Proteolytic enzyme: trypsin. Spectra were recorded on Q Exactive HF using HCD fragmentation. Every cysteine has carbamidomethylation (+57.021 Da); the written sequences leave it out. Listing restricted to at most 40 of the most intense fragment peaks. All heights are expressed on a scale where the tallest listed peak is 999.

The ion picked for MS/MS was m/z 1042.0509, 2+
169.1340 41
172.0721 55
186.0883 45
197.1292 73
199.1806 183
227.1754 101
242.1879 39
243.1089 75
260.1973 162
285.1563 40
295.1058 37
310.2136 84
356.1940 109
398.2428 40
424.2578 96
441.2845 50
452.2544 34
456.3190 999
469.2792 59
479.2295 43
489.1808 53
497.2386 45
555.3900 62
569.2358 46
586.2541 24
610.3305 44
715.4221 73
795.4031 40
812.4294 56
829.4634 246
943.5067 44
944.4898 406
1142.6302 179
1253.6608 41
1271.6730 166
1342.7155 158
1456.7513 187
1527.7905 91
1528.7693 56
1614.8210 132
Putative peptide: LIGNASANAEVVN[+0.9840]NCVPVLK
Posterior probability: 95%
Runners-up: none
Monoisotopic mass: 2082.0779 Da; Share of listed intensity explained: 90%; Cleavages seen: 14 of 19; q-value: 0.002
Peak assignments: VP-CO internal at 169.1340, GN internal at 172.0721, NA internal at 186.0883, VP internal at 197.1292, a2 at 199.1806, b2 at 227.1754, y2-H2O at 242.1879, GNA internal at 243.1089, y2 at 260.1973, IGN internal at 285.1563, PVL internal at 310.2136, IGNA internal at 356.1940, b4 at 398.2428, a5 at 441.2845, b5-NH3 at 452.2544, y4 at 456.3190, b5 at 469.2792, VN[+0.9840]NC internal at 489.1808, y5 at 555.3900, y6 at 715.4221, b9-NH3 at 795.4031, b9 at 812.4294, y7 at 829.4634, y8 at 944.4898, y10 at 1142.6302, y11-H2O at 1253.6608, y11 at 1271.6730, y12 at 1342.7155, y13 at 1456.7513, y14 at 1527.7905, y15 at 1614.8210